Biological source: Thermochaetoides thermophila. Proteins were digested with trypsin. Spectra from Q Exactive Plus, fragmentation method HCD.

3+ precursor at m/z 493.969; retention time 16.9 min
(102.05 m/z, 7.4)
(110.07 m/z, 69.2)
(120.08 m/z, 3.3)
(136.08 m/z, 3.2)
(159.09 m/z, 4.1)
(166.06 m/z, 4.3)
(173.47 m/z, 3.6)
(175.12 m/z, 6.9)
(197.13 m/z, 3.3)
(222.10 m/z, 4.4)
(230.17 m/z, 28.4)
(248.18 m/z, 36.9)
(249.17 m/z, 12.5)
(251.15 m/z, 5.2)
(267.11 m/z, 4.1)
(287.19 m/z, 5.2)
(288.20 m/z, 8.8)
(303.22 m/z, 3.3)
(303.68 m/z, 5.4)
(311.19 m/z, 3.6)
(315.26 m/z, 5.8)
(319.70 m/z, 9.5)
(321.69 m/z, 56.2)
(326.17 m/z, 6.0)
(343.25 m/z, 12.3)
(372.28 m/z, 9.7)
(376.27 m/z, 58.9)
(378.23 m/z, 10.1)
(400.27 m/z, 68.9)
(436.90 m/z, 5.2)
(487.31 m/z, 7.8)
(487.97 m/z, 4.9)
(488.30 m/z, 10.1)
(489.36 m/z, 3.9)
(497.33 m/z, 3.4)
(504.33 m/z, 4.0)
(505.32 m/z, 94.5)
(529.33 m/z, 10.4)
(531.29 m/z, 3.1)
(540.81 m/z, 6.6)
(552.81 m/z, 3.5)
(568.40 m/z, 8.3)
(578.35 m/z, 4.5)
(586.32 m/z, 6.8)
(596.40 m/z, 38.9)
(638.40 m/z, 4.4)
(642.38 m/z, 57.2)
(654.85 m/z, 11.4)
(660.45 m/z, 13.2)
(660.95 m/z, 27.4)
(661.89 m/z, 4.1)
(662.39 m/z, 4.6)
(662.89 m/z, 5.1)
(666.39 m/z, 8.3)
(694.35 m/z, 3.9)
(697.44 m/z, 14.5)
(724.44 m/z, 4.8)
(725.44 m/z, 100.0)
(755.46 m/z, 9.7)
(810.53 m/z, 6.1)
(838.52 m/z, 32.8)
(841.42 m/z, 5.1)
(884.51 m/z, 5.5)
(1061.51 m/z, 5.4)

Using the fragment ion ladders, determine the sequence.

The precursor has m/z 493.969 and charge 3+, which gives a neutral mass of 1478.885 Da.

y series, C-terminal residue first, counted from water plus a proton (19.018):
y1 376.27: +357.25 = K(+229.16)
y2 505.32: +129.05 = E
y3 642.38: +137.06 = H
y4 755.46: +113.08 = L/I
y5 884.51: +129.05 = E
MH+ exceeds the last y ion by 595.38, corresponding to an unread stretch

We read the b series from the N-terminus, starting from a proton (1.007):
b1 287.19: +286.18 = G with the terminal +229.16
b2 400.27: +113.08 = L/I
b3 497.33: +97.06 = P
b4 596.40: +99.07 = V
b5 725.44: +129.04 = E
b6 838.52: +113.08 = L/I
The whole peptide (MH+ - H2O) lies 623.36 above the last b ion, matching an unread stretch

The matched peptide is [TMT6plex]-GIPVEIHEK[TMT6plex], calculated mass 1478.886 Da. Telling L from I takes more than these masses.

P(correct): 99%
Annotated peaks: E immonium (102.05), H immonium (110.07), internal PV (197.13), cleaved tag (230.17), internal IH (251.15), internal HE (267.11), b1+ (287.19), y3++ (321.69), internal PVE (326.17), a2+ (372.28), y1+ (376.27), y4++ (378.23), b2+ (400.27), y2-H2O+ (487.31), precursor-H2O+++ (487.97), b7++ (488.30), b3+ (497.33), y2+ (505.32), y7++ (540.81), b8++ (552.81), a4+ (568.40), b4+ (596.40), y3+ (642.38), a5+ (697.44), b5+ (725.44), y4+ (755.46), a6+ (810.53), b6+ (838.52), y5+ (884.51)